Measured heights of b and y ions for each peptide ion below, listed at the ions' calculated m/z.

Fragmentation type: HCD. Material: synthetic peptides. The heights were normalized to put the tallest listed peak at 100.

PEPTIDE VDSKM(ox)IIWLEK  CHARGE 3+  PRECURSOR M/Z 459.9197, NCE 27
mz 147.113 abund 12 = y1 / mz 215.103 abund 15 = b2 / mz 276.155 abund 19 = y2 / mz 288.163 abund 3 = y4++ / mz 289.136 abund 2 = b5++ / mz 344.705 abund 2 = y5++ / mz 345.678 abund 5 = b6++ / mz 389.239 abund 18 = y3 / mz 402.220 abund 1 = b7++ / mz 430.230 abund 5 = b4 /
mz 495.260 abund 2 = b8++ / mz 538.812 abund 9 = y8++ / mz 575.319 abund 86 = y4 / mz 577.265 abund 9 = b5 / mz 582.328 abund 48 = y9++ / mz 639.842 abund 100 = y10++ / mz 688.403 abund 18 = y5 / mz 690.349 abund 36 = b6 / mz 801.487 abund 10 = y6 / mz 803.433 abund 6 = b7 /
mz 948.522 abund 14 = y7 / mz 989.512 abund 1 = b8

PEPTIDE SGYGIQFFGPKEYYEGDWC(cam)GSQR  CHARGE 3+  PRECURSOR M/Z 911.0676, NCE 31
mz 145.061 abund 10 = b2 / mz 175.119 abund 24 = y1 / mz 303.178 abund 6 = y2 / mz 308.124 abund 32 = b3 / mz 365.146 abund 95 = b4 / mz 390.210 abund 9 = y3 / mz 397.174 abund 7 = y6++ / mz 447.231 abund 59 = y4 / mz 478.230 abund 27 = b5 / mz 606.288 abund 10 = b6 /
mz 607.262 abund 68 = y5 / mz 629.251 abund 6 = y10++ / mz 753.357 abund 9 = b7 / mz 793.341 abund 96 = y6 / mz 887.878 abund 14 = y14++ / mz 900.425 abund 5 = b8 / mz 908.368 abund 28 = y7 / mz 916.389 abund 40 = y15++ / mz 965.389 abund 100 = y8 / mz 989.923 abund 28 = y16++ /
mz 1063.457 abund 31 = y17++ / mz 1094.432 abund 51 = y9 / mz 1127.487 abund 24 = y18++ / mz 1184.029 abund 9 = y19++ / mz 1212.539 abund 21 = y20++ / mz 1257.495 abund 44 = y10 / mz 1311.637 abund 6 = b12 / mz 1420.559 abund 34 = y11 / mz 1474.700 abund 6 = b13 / mz 1549.601 abund 16 = y12

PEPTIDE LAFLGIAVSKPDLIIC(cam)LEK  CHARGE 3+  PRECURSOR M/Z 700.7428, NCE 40
mz 147.113 abund 32 = y1 / mz 185.128 abund 100 = b2 / mz 276.155 abund 17 = y2 / mz 332.197 abund 58 = b3 / mz 502.302 abund 11 = b5 / mz 549.270 abund 49 = y4 / mz 550.805 abund 5 = y9++ / mz 614.852 abund 6 = y10++ / mz 658.368 abund 6 = y11++ / mz 662.354 abund 34 = y5 /
mz 743.421 abund 9 = y13++ / mz 775.438 abund 12 = y6 / mz 828.474 abund 18 = y15++ / mz 888.522 abund 14 = y7 / mz 1003.549 abund 9 = y8 / mz 1100.602 abund 80 = y9 / mz 1228.697 abund 11 = y10 / mz 1315.729 abund 19 = y11 / mz 1414.797 abund 9 = y12 / mz 1485.834 abund 8 = y13

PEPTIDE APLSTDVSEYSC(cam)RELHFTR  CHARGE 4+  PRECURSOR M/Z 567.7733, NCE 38
mz 169.097 abund 27 = b2 / mz 175.119 abund 28 = y1 / mz 276.167 abund 6 = y2 / mz 280.651 abund 6 = y4++ / mz 282.181 abund 6 = b3 / mz 337.193 abund 4 = y5++ / mz 369.213 abund 3 = b4 / mz 423.235 abund 16 = y3 / mz 456.887 abund 6 = y10+++ / mz 528.912 abund 3 = y12+++ /
mz 559.780 abund 8 = y8++ / mz 560.294 abund 14 = y4 / mz 585.288 abund 9 = b6 / mz 603.296 abund 29 = y9++ / mz 633.960 abund 2 = y15+++ / mz 673.378 abund 6 = y5 / mz 684.828 abund 49 = y10++ / mz 749.349 abund 31 = y11++ / mz 792.865 abund 100 = y12++ / mz 802.421 abund 5 = y6 /
mz 842.399 abund 40 = y13++ / mz 899.912 abund 34 = y14++ / mz 900.431 abund 32 = b9 / mz 950.436 abund 12 = y15++ / mz 993.952 abund 22 = y16++

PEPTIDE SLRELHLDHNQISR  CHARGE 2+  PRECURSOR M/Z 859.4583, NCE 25
mz 175.119 abund 8 = y1 / mz 262.151 abund 2 = y2 / mz 357.224 abund 6 = b3 / mz 375.235 abund 1 = y3 / mz 486.267 abund 5 = b4 / mz 599.351 abund 2 = b5 / mz 617.337 abund 2 = y5 / mz 672.344 abund 4 = b11++ / mz 728.886 abund 3 = b12++ / mz 736.410 abund 3 = b6 /
mz 754.395 abund 100 = y6 / mz 759.400 abund 2 = y12++ / mz 772.402 abund 2 = b13++ / mz 849.494 abund 4 = b7 / mz 869.422 abund 4 = y7 / mz 964.521 abund 88 = b8 / mz 982.506 abund 3 = y8 / mz 1232.649 abund 3 = y10

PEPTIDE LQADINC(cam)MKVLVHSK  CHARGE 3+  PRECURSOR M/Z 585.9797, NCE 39
mz 147.113 abund 100 = y1 / mz 234.145 abund 41 = y2 / mz 242.150 abund 47 = b2 / mz 313.187 abund 9 = b3 / mz 371.204 abund 50 = y3 / mz 470.272 abund 11 = y4 / mz 471.284 abund 7 = y8++ / mz 551.299 abund 8 = y9++ / mz 583.356 abund 25 = y5 / mz 608.320 abund 14 = y10++ /
mz 664.862 abund 9 = y11++ / mz 682.425 abund 20 = y6 / mz 722.376 abund 9 = y12++ / mz 810.520 abund 15 = y7 / mz 1101.591 abund 16 = y9 / mz 1215.634 abund 9 = y10

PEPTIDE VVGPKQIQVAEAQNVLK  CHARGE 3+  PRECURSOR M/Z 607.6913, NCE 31
mz 147.113 abund 21 = y1 / mz 199.144 abund 56 = b2 / mz 256.166 abund 7 = b3 / mz 260.197 abund 20 = y2 / mz 305.190 abund 4 = b6++ / mz 336.706 abund 1 = y6++ / mz 353.218 abund 1 = b4 / mz 359.265 abund 9 = y3 / mz 361.732 abund 6 = b7++ / mz 425.761 abund 43 = b8++ /
mz 436.745 abund 2 = y8++ / mz 473.308 abund 20 = y4 / mz 475.295 abund 13 = b9++ / mz 481.313 abund 6 = b5 / mz 486.280 abund 1 = y9++ / mz 510.814 abund 2 = b10++ / mz 575.335 abund 2 = b11++ / mz 601.367 abund 19 = y5 / mz 609.372 abund 41 = b6 / mz 672.404 abund 65 = y6 /
mz 722.456 abund 51 = b7 / mz 731.904 abund 2 = b14++ / mz 734.928 abund 3 = y13++ / mz 783.454 abund 10 = y14++ / mz 801.446 abund 81 = y7 / mz 811.965 abund 37 = y15++ / mz 850.515 abund 73 = b8 / mz 861.499 abund 7 = y16++ / mz 872.484 abund 100 = y8 / mz 949.583 abund 12 = b9 /
mz 971.552 abund 50 = y9 / mz 1020.620 abund 3 = b10 / mz 1099.611 abund 8 = y10 / mz 1212.695 abund 4 = y11 / mz 1340.753 abund 3 = y12

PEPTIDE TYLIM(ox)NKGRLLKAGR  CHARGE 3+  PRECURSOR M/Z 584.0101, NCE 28
mz 175.119 abund 8 = y1 / mz 265.118 abund 44 = b2 / mz 303.178 abund 2 = y3 / mz 378.202 abund 20 = b3 / mz 431.272 abund 5 = y4 / mz 435.785 abund 8 = y8++ / mz 499.833 abund 3 = y9++ / mz 547.295 abund 3 = b9++ / mz 556.854 abund 14 = y10++ / mz 630.372 abund 37 = y11++ /
mz 657.441 abund 2 = y6 / mz 660.379 abund 3 = b11++ / mz 686.914 abund 61 = y12++ / mz 743.456 abund 100 = y13++ / mz 824.988 abund 6 = y14++

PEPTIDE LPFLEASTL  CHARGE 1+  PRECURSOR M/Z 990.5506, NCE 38
mz 132.102 abund 1 = y1 / mz 211.144 abund 55 = b2 / mz 320.182 abund 1 = y3 / mz 358.213 abund 100 = b3 / mz 471.297 abund 15 = b4 / mz 520.261 abund 1 = y5 / mz 600.339 abund 9 = b5 / mz 671.376 abund 2 = b6 / mz 877.467 abund 1 = y8

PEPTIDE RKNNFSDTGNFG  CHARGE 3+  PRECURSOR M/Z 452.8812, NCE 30
mz 223.108 abund 74 = y2 / mz 374.198 abund 13 = b6++ / mz 431.712 abund 63 = b7++ / mz 482.236 abund 30 = b8++ / mz 510.746 abund 34 = b9++ / mz 513.289 abund 14 = b4 / mz 567.768 abund 100 = b10++ / mz 660.358 abund 14 = b5 / mz 747.390 abund 9 = b6 / mz 862.417 abund 19 = b7 /
mz 1020.486 abund 19 = b9

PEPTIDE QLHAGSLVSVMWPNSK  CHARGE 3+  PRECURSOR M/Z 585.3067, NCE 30
mz 147.113 abund 14 = y1 / mz 234.145 abund 11 = y2 / mz 242.150 abund 3 = b2 / mz 348.188 abund 6 = y3 / mz 354.195 abund 4 = b7++ / mz 379.209 abund 3 = b3 / mz 381.684 abund 7 = y6++ / mz 403.730 abund 2 = b8++ / mz 445.241 abund 100 = y4 / mz 447.246 abund 7 = b9++ /
mz 594.299 abund 15 = b6 / mz 624.326 abund 5 = y11++ / mz 631.320 abund 59 = y5 / mz 707.383 abund 39 = b7 / mz 762.360 abund 57 = y6 / mz 806.452 abund 19 = b8 / mz 861.429 abund 11 = y7 / mz 893.484 abund 14 = b9 / mz 948.461 abund 33 = y8 / mz 992.552 abund 6 = b10 /
mz 1123.593 abund 7 = b11